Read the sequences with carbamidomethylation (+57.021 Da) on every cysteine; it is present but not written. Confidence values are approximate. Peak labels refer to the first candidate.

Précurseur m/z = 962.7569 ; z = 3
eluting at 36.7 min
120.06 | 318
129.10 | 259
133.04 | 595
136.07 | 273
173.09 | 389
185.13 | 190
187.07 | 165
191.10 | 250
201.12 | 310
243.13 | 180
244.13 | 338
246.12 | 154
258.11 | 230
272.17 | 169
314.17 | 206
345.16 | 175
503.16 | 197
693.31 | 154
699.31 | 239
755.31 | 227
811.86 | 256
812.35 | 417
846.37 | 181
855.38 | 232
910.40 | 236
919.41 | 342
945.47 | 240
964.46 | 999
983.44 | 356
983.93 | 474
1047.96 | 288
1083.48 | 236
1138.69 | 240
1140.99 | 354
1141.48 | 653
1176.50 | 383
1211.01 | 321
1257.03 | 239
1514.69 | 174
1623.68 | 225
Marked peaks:
120.06	y1
133.04	immonium C(cam)
173.09	y2-H2O
191.10	y2
244.13	y3-H2O
258.11	internal ADA
345.16	internal ACL
503.16	b5
755.31	b13^2+
811.86	b14^2+
846.37	b15-H2O^2+
855.38	b15^2+
910.40	b16-H2O^2+
919.41	b16^2+
983.44	b17^2+
983.93	b17^2+ 13C
1047.96	b18^2+
1083.48	b19^2+
1140.99	b20^2+
1176.50	b21^2+
Call: DSEGNPTMKPHWEISQQEADACLAAT - highly likely, 90%
PTMs: only the fixed ones
Elemental formula: C120H184N34O45S2
Monoisotopic mass: 2885.2596 Da
Share of listed intensity explained: 51%
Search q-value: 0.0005
Measured neutral mass: 2885.249 Da
Specificity: one end was not made by the enzyme

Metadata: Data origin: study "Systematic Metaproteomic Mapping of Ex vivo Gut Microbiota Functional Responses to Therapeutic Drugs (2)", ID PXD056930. Sample conditions: organism: human gut metagenome; material: feces (ex vivo cultured gut microbiota). The proteins were cleaved with trypsin. The peptide ions were fragmented by HCD; the mass spectrometer was Orbitrap Exploris 480.